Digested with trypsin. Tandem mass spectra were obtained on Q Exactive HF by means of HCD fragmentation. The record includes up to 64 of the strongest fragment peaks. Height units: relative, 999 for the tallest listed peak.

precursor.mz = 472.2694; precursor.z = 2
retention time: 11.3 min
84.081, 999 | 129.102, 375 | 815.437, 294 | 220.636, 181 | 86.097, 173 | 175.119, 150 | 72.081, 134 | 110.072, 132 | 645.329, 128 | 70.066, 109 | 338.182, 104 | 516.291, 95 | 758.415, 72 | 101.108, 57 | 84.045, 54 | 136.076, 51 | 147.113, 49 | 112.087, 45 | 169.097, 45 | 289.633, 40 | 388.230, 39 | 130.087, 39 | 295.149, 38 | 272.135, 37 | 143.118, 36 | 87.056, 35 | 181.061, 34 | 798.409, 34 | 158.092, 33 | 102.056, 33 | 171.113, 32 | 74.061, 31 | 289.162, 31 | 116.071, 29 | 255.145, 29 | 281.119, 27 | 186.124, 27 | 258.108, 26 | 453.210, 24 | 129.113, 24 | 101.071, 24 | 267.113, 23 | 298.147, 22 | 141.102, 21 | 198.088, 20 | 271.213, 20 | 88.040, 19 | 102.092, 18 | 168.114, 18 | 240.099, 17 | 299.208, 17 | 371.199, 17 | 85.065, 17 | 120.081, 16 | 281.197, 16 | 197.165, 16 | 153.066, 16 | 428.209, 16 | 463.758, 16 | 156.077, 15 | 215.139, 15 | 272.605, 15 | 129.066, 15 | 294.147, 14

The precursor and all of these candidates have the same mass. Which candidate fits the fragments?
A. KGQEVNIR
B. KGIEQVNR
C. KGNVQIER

B; KGIEQVNR. Count the b and y ions that match: 4 for A, 9 for B and 4 for C.

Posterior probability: 99%
Matched peaks:
  72.081 immonium V
  84.045 immonium E-H2O
  84.081 immonium K-NH3
  86.097 immonium L/I
  87.056 immonium N
  101.071 immonium Q
  101.108 a1
  102.056 immonium E
  112.087 immonium R-NH3
  129.113 immonium R
  158.092 y1-NH3
  168.114 b2-H2O
  169.097 b2-NH3
  175.119 y1
  186.124 b2
  271.213 a3
  272.135 y2-NH3
  281.197 b3-H2O
  289.162 y2
  299.208 b3
  388.230 y3
  463.758 prec-NH3^2
  516.291 y4
  645.329 y5
  758.415 y6
  798.409 y7-NH3
  815.437 y7